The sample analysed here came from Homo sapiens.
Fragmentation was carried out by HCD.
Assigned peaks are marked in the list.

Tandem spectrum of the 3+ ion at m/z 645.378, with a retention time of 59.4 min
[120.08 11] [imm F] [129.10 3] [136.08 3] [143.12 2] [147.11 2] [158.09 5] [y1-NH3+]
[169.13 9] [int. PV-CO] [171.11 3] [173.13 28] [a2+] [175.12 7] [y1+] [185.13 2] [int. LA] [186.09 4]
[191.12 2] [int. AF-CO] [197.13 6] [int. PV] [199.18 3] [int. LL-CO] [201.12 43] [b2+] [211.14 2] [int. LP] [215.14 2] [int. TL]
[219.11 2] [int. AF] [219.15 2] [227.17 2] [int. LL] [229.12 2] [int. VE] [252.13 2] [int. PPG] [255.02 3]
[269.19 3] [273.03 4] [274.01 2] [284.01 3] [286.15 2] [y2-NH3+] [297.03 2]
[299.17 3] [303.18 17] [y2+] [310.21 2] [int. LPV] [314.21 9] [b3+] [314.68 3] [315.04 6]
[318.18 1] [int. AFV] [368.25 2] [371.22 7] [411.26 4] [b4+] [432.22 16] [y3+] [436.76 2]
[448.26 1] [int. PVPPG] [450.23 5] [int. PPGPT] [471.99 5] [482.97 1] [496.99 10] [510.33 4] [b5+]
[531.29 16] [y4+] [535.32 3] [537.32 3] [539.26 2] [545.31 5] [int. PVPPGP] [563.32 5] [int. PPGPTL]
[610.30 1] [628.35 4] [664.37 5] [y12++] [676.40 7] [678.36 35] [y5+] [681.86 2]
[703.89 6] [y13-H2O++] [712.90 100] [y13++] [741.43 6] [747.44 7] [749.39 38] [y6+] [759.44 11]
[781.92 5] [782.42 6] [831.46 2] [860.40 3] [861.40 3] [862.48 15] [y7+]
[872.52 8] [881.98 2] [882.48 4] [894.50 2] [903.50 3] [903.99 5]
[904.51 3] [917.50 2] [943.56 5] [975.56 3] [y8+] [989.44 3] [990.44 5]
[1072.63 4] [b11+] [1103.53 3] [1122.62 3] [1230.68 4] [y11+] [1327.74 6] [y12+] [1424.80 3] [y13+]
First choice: SLLPVPPGPTLLAFVEQR, probability 0.99
Mods: none
Calculated monoisotopic mass: 1933.1037 Da
Intensity explained: 70%
Source protein: Sialidase-4 (NEU4, Q8WWR8)
Location: 26-43
Measured neutral mass: 1933.112 Da
Residues whose order the peaks leave open: S1-L2, G8-T10